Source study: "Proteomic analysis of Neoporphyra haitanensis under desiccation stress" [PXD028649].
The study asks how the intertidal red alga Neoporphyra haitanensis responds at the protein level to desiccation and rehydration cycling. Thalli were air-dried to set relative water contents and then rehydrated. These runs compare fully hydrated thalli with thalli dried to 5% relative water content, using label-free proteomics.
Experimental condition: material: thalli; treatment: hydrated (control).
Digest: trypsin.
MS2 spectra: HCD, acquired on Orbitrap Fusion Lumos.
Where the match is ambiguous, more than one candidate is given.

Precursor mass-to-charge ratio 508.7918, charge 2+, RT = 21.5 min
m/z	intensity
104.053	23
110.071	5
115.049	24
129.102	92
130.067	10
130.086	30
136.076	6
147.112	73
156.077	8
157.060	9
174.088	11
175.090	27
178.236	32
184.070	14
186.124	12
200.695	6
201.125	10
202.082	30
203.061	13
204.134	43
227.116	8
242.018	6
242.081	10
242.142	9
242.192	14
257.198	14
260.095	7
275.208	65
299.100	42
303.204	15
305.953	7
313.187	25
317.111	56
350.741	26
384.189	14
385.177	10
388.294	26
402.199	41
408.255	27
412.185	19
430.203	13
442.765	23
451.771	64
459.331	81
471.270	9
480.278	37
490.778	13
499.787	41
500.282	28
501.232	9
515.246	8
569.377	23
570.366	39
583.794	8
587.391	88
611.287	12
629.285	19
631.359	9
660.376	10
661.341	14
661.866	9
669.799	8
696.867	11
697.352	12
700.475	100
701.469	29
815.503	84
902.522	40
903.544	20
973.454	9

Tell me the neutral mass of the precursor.
It is 1015.569 Da, since (m/z − 1.00728) × 2 gives that value.

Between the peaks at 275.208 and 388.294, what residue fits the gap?
The match is leucine or isoleucine (L/I): gap 113.086, residue mass 113.084.

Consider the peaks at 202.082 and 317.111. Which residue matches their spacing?
Peak-to-peak difference 115.029; matches aspartate (D), residue mass 115.027.

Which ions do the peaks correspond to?
147.11,y(1) +K
275.21,y(2) +K
388.29,y(3) +L
459.33,y(4) +A
587.39,y(5) +Q
700.48,y(6) +L
350.74,y(6)^2+
815.50,y(7) +D
408.26,y(7)^2+
902.52,y(8) +S
451.77,y(8)^2+
480.28,y(9)^2+ +G
115.05,b(2) +GG
202.08,b(3) +S
317.11,b(4) +D
629.29,b(7) +LQA
129.10,y(1)-H2O
130.09,y(1)-NH3
257.20,y(2)-H2O
570.37,y(5)-NH3
442.77,y(8)-H2O^2+
471.27,y(9)-H2O^2+
184.07,b(3)-H2O
299.10,b(4)-H2O
412.19,b(5)-H2O
611.29,b(7)-H2O
174.09,a(3)
499.79,precursor-H2O^2+
500.28,precursor-NH3^2+
313.19,int. LQA

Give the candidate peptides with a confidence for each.
GGSDLQALKK (prob. 0.99)

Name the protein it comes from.
R-phycoerythrin beta chain (cpeB, P68940, Pyropia yezoensis), residues 20 to 29 (not unique: other genes encoding it, 1).